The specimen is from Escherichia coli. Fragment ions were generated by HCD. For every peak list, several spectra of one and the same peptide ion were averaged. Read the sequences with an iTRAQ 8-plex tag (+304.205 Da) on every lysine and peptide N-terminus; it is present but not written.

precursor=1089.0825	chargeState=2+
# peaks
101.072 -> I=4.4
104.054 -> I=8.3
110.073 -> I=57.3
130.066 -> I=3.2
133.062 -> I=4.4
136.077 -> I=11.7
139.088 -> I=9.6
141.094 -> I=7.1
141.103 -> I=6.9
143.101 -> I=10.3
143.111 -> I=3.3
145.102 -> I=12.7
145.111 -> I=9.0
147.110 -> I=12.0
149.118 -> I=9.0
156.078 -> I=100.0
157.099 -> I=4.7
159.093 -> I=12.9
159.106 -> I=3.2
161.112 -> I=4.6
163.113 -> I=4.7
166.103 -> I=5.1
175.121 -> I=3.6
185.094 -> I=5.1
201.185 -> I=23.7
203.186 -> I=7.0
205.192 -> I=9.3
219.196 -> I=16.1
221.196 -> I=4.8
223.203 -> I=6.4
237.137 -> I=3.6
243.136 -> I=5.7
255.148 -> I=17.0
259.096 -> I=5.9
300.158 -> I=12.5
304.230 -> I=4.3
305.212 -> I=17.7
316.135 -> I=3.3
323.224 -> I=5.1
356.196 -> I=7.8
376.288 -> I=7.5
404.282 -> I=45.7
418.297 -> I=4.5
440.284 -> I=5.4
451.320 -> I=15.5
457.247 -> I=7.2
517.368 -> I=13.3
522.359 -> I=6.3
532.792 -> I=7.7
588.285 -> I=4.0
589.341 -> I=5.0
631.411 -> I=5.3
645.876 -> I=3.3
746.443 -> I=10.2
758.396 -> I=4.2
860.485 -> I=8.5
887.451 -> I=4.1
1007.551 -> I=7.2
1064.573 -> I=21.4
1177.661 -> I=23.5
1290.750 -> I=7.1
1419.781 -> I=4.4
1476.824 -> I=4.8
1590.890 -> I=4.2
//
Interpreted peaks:
y1: 156.078
y2: 255.148
y3: 356.196
y4: 457.247
y5: 588.285
y7: 758.396
y8: 887.451
b1: 404.282
b2: 517.368
b3: 631.411
b4: 746.443
b5: 860.485
b6: 1007.551
b7: 1064.573
b8: 1177.661
b9: 1290.750
b10: 1419.781
b11: 1476.824
y2-H2O: 237.137
a1: 376.288
int(IE): 243.136
int(IEG): 300.158
immonium M: 104.054
immonium H: 110.073
cleaved tag: 305.212
Suggested sequence: VINDNFGIIEGLMTTVH (very strong, 99%)
Mods: only the fixed ones | Calculated mass: 2176.1505 Da | Explained intensity: 59% | Bond coverage: 16 of 16 | Source protein: Glyceraldehyde-3-phosphate dehydrogenase A (gapA, P0A9B2) | Taxon: Escherichia coli | Order not shown by the fragments: none